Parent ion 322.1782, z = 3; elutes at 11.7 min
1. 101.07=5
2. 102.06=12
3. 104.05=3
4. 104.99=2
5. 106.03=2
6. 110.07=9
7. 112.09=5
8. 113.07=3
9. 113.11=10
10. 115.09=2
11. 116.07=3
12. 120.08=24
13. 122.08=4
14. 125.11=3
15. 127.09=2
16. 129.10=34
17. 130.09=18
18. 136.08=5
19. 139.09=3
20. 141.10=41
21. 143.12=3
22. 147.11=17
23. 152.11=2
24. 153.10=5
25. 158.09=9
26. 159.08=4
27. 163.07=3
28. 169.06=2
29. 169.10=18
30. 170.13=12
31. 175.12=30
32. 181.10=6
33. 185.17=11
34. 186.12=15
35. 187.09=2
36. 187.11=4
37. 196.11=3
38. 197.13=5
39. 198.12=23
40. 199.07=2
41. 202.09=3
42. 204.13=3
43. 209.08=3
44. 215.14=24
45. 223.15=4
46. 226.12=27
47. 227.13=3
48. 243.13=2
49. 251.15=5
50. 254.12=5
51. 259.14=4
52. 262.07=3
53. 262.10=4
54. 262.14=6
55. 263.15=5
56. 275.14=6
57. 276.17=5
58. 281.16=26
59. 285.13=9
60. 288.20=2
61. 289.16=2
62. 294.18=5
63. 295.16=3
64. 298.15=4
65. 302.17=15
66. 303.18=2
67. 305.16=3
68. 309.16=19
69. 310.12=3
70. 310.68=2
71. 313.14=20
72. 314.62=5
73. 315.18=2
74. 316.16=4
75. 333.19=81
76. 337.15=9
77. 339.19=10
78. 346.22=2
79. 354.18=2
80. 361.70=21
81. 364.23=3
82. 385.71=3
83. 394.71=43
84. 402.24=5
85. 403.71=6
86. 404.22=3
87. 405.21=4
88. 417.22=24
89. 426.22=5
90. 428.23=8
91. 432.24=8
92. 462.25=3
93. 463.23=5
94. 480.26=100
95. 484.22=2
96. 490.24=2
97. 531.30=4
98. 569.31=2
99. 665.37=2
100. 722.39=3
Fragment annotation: 175.12 -> y1, 276.17 -> y2, 333.19 -> y3, 480.26 -> y4, 665.37 -> y5, 722.39 -> y6, 361.70 -> y6 2+, 426.22 -> y7 2+, 243.13 -> b2, 158.09 -> y1-NH3, 259.14 -> y2-NH3, 315.18 -> y3-H2O, 316.16 -> y3-NH3, 462.25 -> y4-H2O, 463.23 -> y4-NH3, 417.22 -> y7-H2O 2+, 215.14 -> a2, 102.06 -> imm. E, 112.09 -> imm. R-NH3, 120.08 -> imm. F
Shortlist:
1. LEGK(cam)FGTR 0.90
PTMs: carbamidomethylation on K4; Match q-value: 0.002; Observed mass: 963.513 Da

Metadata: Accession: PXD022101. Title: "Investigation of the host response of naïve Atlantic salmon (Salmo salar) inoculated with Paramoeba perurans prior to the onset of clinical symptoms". The sample was prepared from Salmo salar. Sample conditions: material: blood serum. Protease for the digest: trypsin. These are HCD spectra acquired on Q Exactive.